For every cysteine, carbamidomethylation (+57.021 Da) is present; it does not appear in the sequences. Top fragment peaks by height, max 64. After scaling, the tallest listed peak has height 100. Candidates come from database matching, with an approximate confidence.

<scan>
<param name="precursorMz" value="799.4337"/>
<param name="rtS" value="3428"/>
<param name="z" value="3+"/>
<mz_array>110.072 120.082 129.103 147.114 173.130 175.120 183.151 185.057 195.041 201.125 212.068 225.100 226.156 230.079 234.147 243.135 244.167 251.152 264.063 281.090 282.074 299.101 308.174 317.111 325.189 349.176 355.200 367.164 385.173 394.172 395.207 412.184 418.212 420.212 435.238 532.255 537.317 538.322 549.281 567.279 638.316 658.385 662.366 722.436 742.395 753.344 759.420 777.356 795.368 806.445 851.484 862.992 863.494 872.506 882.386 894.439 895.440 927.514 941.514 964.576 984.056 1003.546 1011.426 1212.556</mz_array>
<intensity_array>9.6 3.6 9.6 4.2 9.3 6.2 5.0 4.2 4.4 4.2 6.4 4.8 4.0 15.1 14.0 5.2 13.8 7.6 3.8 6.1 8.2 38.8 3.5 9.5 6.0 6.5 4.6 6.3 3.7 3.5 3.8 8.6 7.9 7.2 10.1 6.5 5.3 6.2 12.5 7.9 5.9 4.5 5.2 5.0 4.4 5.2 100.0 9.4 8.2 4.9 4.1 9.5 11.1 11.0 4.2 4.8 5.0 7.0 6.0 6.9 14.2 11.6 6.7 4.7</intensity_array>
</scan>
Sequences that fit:
  DNSILEIRGPGLQMLPINPYR, probability 0.99
Monoisotopic mass: 2395.2682 Da
Precursor error: +4.6 ppm
Intensity explained: 58%
Bond coverage: 14 of 20
Protein: Leucine-rich repeat transmembrane protein FLRT1 (FLRT1, Q9NZU1)
Position in protein: 608-628
Fragment ions: 175.120 -> y1, 435.238 -> y3, 549.281 -> y4, 662.366 -> y5, 759.420 -> y6, 872.506 -> y7, 1003.546 -> y8, 806.445 -> y14²⁺, 862.992 -> y15²⁺, 927.514 -> y16²⁺, 984.056 -> y17²⁺, 230.079 -> b2, 317.111 -> b3, 941.514 -> b8, 418.212 -> y3-NH3, 532.255 -> y4-NH3, 742.395 -> y6-NH3, 212.068 -> b2-H2O, 299.101 -> b3-H2O, 412.184 -> b4-H2O, 173.130 -> int. SI-CO, 201.125 -> int. SI, 243.135 -> int. LE, 325.189 -> int. PIN, 863.494 -> y15²⁺ iso1
Further peaks fit a co-eluting peptide: LHLDDNSVSTVSIEEDAFADSK, charge 3, m/z 798.04; its peaks: 147.114 -> y1, 234.147 -> y2, 251.152 -> b2, 349.176 -> y3, 420.212 -> y4, 567.279 -> y5, 638.316 -> y6, 753.344 -> y7, 795.368 -> b7, 882.386 -> y8, 894.439 -> b8

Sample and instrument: Sample origin: Homo sapiens. The proteins had been digested by trypsin. MS2 fragmentation method: HCD.